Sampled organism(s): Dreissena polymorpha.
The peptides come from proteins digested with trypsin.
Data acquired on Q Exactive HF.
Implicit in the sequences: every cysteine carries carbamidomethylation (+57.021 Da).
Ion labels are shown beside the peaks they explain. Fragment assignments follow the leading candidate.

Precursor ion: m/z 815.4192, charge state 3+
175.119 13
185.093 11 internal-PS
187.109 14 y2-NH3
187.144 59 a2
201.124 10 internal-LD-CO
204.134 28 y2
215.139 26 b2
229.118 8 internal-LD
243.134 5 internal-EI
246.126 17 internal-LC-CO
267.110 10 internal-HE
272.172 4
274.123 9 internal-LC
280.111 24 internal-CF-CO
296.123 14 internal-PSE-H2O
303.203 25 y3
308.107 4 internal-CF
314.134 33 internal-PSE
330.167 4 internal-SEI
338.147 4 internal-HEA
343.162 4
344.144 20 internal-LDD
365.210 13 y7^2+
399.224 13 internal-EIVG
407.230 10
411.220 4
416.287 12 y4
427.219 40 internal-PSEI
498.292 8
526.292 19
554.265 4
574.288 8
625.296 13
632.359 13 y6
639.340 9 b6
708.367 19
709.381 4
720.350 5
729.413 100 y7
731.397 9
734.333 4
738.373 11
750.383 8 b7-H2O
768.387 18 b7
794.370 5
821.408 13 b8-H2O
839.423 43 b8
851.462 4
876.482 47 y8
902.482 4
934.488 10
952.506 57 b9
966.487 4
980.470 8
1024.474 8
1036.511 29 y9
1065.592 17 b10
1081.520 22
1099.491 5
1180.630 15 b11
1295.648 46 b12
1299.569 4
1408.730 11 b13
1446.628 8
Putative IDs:
1) TLTSVHEAILDDLCFPSEIVGK: 0.99
Modifications: only the fixed ones; Elemental formula: C108H174N26O36S; Residues the ladder does not order: T1-L2, T3-H6, S17-E18, G21-K22